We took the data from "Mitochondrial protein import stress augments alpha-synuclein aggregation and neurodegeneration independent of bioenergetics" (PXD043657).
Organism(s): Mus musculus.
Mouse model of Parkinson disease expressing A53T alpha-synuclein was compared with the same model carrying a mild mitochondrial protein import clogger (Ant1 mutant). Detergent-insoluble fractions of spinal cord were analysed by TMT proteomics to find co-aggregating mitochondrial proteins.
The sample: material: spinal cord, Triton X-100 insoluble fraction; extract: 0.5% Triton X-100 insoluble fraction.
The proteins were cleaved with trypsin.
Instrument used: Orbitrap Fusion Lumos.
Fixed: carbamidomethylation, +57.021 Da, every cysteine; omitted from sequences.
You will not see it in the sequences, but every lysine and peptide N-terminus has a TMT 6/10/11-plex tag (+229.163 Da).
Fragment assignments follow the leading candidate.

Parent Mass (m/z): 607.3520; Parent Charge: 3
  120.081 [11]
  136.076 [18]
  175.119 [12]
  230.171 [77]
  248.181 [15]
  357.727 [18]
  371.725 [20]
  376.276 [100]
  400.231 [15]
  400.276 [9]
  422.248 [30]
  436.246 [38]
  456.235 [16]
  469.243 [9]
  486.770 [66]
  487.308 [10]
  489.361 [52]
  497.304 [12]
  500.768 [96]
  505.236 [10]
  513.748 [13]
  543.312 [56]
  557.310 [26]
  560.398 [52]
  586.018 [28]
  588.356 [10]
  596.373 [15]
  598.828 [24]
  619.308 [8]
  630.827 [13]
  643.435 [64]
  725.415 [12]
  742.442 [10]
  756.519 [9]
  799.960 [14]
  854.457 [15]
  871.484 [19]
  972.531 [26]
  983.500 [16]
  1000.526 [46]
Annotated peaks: y1 +K = 376.276; y2 +L = 489.361; y3 +A = 560.398; b4 = 742.442; b4^2 = 371.725; b5 +E = 871.484; b5^2 = 436.246; b6 +E = 1000.526; b6^2 = 500.768; b7^2 +I = 557.310; b8^2 +M(ox) = 630.827; y4-64 = 643.435; y5-64 = 756.519; b2-17 = 497.304; b3-17 = 596.373; b4-17 = 725.415; b5-17 = 854.457; b6-17 = 983.500; a6 = 972.531; parent-64^3 = 586.018; cleaved tag = 230.171
Assignment: RQVEEEIM(ox)ALK (0.99)
Modified residues: oxidation on M8 | Formula: C73[13C]8H140N18[15N]2O24S | Calculated mass: 1819.0279 Da | Error: +3.4 ppm | From protein: Plectin (Plec, Q9QXS1) | Taxon: Mus musculus | Order not shown by the fragments: R1-E4